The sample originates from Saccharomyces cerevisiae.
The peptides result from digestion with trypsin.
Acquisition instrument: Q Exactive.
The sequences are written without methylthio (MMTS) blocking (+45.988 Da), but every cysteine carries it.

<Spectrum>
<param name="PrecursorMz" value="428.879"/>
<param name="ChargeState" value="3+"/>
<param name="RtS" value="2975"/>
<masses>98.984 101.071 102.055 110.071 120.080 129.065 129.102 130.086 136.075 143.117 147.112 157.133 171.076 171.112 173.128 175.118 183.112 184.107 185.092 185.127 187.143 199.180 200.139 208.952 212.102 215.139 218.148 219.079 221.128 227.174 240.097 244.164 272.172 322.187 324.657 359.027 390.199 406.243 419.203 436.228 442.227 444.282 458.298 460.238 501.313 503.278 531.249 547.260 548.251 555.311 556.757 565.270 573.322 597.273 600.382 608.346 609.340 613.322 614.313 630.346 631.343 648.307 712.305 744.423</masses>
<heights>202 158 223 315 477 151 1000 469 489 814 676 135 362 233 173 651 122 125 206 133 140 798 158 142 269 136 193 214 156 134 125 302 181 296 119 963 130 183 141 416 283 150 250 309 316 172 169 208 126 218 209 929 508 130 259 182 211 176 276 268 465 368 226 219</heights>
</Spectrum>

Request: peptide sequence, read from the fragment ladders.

The neutral mass of the precursor (m/z 428.879, 3+) is 1283.615 Da.

y series, read from the C-terminus, beginning at water plus a proton (19.018):
y1 175.118: +156.100 = R
y2 322.187: +147.069 = F
y3 436.228: +114.041 = N
y4 565.270: +129.042 = E
y5 712.305: +147.035 = M(+15.99)
Difference between MH+ and the last y ion: 572.32 = a stretch of undetermined residues

b series, N-terminal end first, starting from the mass of a proton (1.007):
b 460.238: +459.231 = a stretch of undetermined residues
b 573.322: +113.084 = L/I

Sequence with mass gaps: (459.231 Da)LM[+15.9949]ENFR. I and L are not distinguished.

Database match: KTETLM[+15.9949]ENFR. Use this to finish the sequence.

The gap of 459.231 is KTET, calculated 459.233.
Whole peptide: calculated 1283.618 Da, measured 1283.615.

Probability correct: 99%
Peak labels: 102.055 [immonium E], 120.080 [immonium F], 175.118 [y1], 322.187 [y2], 419.203 [y3-NH3], 436.228 [y3], 442.227 [b4-H2O], 460.238 [b4], 547.260 [y4-H2O], 555.311 [b5-H2O], 565.270 [y4], 573.322 [b5], 648.307 [y5-CH4SO], 712.305 [y5]